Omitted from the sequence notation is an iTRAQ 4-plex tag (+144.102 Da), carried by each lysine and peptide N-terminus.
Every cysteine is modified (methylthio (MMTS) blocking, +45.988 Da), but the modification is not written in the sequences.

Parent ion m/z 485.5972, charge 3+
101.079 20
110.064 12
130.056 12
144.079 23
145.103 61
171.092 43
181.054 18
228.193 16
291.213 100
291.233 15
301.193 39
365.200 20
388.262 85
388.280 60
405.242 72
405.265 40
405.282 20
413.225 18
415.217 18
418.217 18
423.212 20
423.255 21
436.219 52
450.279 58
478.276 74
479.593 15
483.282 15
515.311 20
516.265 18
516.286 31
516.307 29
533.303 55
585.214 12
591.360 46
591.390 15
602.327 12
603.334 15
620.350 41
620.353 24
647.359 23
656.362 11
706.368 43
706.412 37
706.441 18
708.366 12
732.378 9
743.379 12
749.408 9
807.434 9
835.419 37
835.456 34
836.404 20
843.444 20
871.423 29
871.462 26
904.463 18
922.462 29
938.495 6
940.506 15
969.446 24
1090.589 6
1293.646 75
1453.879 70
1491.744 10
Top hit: YGLLDESQNK
Match probability: 99%
Monoisotopic mass: 1453.7656 Da | Bonds covered: 7 of 9 | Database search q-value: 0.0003 | Measured neutral mass: 1453.770 Da
Labelled peaks: 291.213 y1; 365.200 b2; 405.265 y2; 450.279 a3; 478.276 b3; 479.593 p-H2O^3; 516.286 y3-NH3; 591.360 b4; 602.327 y4-H2O; 603.334 y4-NH3; 620.350 y4; 732.378 y5-NH3; 807.434 a6; 835.419 b6; 904.463 b7-H2O; 922.462 b7; 1090.589 y8

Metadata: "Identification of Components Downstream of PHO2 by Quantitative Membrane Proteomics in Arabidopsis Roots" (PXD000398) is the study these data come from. Species of origin: Arabidopsis thaliana. The sample: material: root; fraction: SCX fraction 48. Proteolysis: trypsin. Instrument = TripleTOF 5600.